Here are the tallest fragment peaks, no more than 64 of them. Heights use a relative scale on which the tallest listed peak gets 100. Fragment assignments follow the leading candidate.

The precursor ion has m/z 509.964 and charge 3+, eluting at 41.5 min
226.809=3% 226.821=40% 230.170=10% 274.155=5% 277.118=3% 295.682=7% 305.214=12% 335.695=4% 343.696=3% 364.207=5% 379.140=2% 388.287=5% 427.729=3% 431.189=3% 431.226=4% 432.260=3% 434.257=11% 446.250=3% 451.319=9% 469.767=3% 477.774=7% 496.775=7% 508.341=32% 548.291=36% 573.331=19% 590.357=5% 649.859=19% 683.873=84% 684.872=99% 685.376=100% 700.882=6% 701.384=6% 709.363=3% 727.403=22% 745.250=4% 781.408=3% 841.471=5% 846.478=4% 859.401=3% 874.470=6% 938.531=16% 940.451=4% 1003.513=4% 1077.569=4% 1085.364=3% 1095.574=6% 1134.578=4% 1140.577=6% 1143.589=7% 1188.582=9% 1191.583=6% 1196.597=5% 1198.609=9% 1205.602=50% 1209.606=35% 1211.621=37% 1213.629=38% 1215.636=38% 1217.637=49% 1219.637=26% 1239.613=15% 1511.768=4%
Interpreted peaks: b2++ 295.682, cleaved tag 305.214, b3-NH3++ 335.695, b4-NH3++ 364.207, b1+ 434.257, b5++ 446.250, y1+ 451.319, y6++ 469.767, y2+ 508.341, b2-NH3+ 573.331, b2+ 590.357, b4-NH3+ 727.403, y5+ 841.471, b5-NH3+ 874.470, y6+ 938.531, b6-NH3+ 1003.513, b7+ 1077.569
Call: (+304.21)-ERPGFEGK(+304.21) (0.99)
Chemical formula: C56[13C]14H112N14[15N]4O19 | Theoretical neutral mass: 1526.8702 Da | Bonds covered: 6 of 7 | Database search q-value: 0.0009 | Protein's organism: Bdellovibrio bacteriovorus | Precursor neutral mass: 1526.870 Da

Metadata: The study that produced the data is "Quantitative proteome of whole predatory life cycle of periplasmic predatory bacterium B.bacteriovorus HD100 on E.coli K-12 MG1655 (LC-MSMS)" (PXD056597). The sample was obtained from Bdellovibrio bacteriovorus HD100. The proteins underwent trypsin digestion. The instrument was Orbitrap Fusion Lumos.